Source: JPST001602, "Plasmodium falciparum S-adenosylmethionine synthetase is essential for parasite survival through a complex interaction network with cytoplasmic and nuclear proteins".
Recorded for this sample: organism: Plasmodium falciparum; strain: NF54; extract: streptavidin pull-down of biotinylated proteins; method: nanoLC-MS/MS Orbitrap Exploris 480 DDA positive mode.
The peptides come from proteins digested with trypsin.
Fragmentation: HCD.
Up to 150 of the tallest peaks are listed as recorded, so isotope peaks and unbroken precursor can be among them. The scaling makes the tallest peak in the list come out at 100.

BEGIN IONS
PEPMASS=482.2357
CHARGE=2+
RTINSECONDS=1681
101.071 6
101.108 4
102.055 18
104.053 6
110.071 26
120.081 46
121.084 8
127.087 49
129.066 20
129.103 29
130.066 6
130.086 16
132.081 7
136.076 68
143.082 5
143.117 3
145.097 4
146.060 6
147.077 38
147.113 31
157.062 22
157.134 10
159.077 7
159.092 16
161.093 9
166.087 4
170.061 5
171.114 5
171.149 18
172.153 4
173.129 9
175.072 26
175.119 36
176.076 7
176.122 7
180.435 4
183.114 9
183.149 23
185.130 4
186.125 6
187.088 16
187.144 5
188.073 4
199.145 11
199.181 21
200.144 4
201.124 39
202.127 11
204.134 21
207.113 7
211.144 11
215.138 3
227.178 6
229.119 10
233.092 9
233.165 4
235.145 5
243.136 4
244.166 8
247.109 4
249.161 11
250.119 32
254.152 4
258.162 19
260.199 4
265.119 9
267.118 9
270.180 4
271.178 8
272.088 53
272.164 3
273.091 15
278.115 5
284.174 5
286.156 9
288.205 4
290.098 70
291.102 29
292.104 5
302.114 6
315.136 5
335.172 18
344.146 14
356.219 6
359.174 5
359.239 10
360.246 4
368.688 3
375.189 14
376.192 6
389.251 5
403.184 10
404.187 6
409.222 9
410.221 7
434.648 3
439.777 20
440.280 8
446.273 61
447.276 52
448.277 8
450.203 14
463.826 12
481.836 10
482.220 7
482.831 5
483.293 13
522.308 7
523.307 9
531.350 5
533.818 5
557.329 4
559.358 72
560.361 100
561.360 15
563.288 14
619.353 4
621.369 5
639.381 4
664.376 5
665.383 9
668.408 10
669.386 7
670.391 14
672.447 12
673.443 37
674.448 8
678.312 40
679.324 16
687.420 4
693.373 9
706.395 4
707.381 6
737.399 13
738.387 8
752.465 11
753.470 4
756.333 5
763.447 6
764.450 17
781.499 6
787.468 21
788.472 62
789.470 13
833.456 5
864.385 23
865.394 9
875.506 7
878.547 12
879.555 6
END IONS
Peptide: VWDIDMGK
Confidence: strong
Modifications: none
Molecular formula: C43H66N10O13S
Precursor error: +3.8 ppm
Intensity explained: 13%
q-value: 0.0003
Fragment annotation:
y1	147.113
y2	204.134
y3	335.172
y4	450.203
y5	563.288
y6	678.312
y7	864.385
b2	286.156
y1-H2O	129.103
y1-NH3	130.086
y2-H2O	186.125
a2	258.162
Imm-K	101.108
Imm-M	104.053
Imm-W	159.092
y7 iso1	865.394
Probably co-isolated: NYVTSPLHASLIK [z=3] - y2 260.199, b2 278.115, y5 531.350, y6 668.408, y7 781.499, y8 878.547